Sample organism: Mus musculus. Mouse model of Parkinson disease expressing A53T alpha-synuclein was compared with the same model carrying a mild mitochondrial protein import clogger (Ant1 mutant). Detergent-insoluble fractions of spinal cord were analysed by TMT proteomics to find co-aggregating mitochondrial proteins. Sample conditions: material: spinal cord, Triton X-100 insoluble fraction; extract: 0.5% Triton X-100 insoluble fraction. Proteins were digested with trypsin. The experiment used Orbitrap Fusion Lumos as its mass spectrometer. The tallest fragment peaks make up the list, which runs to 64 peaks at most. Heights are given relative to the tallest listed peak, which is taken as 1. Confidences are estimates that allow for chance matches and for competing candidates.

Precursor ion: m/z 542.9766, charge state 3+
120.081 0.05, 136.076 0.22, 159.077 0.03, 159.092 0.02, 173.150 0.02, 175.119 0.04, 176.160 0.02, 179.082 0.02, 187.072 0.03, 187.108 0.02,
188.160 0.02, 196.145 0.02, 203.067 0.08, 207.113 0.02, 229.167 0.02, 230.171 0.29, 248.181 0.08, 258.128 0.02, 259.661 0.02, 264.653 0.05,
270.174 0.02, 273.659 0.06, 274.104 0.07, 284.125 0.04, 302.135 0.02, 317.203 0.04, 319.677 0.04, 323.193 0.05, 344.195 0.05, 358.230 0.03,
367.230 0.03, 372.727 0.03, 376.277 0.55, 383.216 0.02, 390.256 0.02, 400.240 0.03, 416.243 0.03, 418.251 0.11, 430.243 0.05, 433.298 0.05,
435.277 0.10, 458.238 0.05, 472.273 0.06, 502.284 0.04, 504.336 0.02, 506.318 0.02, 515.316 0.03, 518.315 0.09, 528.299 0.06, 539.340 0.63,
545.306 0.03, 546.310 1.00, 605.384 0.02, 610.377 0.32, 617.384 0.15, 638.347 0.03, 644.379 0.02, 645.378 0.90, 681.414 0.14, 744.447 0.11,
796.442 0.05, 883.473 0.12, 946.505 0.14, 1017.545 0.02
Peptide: (+229.16)-STQVVSDAAYK(+229.16) (near certain, 99%)
Formula: C66[13C]8H121N15[15N]2O23; Calculated mass: 1625.9030 Da; Mass error: +3.0 ppm; Matched intensity: 81%; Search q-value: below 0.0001; Protein: LIM zinc-binding domain-containing Nebulette (Nebl, Q9DC07); Protein positions: 149-159; Taxon: Mus musculus; Precursor neutral mass: 1625.908 Da; Order taken from the database: none
Matched peaks: 136.076 -> Imm-Y, 159.077 -> int. DA-CO, 187.072 -> int. DA, 187.108 -> int. VS, 203.067 -> int. SD, 230.171 -> tag ion, 270.174 -> y2(2+), 274.104 -> int. SDA, 284.125 -> int. VSD-H2O, 302.135 -> int. VSD, 317.203 -> b1, 376.277 -> y1, 390.256 -> a2, 400.240 -> b2-H2O, 418.251 -> b2, 518.315 -> a3, 528.299 -> b3-H2O, 539.340 -> y2, 546.310 -> b3, 610.377 -> y3, 617.384 -> a4, 645.378 -> b4, 681.414 -> y4, 744.447 -> b5, 796.442 -> y5, 883.473 -> y6, 946.505 -> b7, 1017.545 -> b8